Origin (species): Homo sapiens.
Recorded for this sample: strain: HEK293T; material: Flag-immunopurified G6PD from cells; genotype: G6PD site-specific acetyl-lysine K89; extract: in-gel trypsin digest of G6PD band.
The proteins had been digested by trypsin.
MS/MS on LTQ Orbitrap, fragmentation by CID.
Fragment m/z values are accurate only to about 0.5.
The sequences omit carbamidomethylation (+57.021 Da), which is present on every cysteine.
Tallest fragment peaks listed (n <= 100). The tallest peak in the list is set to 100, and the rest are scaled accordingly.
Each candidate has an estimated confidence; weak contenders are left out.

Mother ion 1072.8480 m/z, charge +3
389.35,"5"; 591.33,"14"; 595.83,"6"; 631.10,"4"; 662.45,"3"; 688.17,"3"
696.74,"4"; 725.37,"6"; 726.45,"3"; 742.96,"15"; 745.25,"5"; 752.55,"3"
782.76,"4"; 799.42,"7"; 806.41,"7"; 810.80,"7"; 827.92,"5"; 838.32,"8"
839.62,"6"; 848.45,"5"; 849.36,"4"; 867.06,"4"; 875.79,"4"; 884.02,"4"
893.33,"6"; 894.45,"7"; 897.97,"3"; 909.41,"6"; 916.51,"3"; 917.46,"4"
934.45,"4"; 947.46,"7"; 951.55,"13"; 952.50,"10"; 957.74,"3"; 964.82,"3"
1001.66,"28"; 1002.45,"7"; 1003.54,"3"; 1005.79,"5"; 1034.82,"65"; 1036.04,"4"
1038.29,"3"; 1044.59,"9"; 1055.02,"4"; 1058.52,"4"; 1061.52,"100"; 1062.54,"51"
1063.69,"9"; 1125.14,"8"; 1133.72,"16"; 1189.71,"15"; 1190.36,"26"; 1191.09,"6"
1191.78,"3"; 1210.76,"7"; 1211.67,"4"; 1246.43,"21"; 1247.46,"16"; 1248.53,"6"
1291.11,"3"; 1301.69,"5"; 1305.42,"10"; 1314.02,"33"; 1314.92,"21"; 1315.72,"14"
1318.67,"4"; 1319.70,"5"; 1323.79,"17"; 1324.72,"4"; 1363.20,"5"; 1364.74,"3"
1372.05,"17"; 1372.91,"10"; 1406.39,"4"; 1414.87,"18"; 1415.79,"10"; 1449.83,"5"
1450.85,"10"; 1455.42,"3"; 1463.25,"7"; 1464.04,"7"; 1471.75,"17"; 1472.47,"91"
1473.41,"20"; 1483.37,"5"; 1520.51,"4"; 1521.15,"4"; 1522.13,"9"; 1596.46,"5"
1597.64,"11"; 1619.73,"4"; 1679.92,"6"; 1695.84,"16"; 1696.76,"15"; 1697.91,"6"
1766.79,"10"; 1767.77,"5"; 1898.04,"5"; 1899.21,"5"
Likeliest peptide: DVMQNHLLQMLCLVAMEKPASTNSDDVR picked at isotope +1 - likely; or DVMQNHLLQ[Deamidated]MLCLVAMEKPASTNSDDVR - long shot
Either deamidation, or the instrument picked a heavier isotope.
Protein: Glucose-6-phosphate 1-dehydrogenase (G6PD, P11413)
Residues: 258-285
Organism: Homo sapiens
Precursor neutral mass: 3215.522 Da (M+1 peak)
Peak labels for the leading candidate:
1061.52 y_10
1062.54 y_10 iso1
1246.43 y_22^2
1471.75 b_26^2
1372.05 y_24^2
1323.79 b_11
1695.84 b_14
1189.71 y_11 or y_21^2
1696.76 b_14 iso1
591.33 y_5
951.55 b_8
1766.79 b_15
1044.59 y_10-NH3
838.32 b_7
1210.76 b_10
806.41 y_7
725.37 b_6
1449.83 y_13
1767.77 b_15 iso1
1301.69 y_12-NH3
389.35 y_3
1899.21 b_16 iso1
848.45 b_14^2
1898.04 b_16
884.02 b_15^2
1211.67 b_10 iso1
867.06 y_16^2
1318.67 y_12
1619.73 y_15
1324.72 b_11 iso1
662.45 b_11^2
726.45 b_6 iso1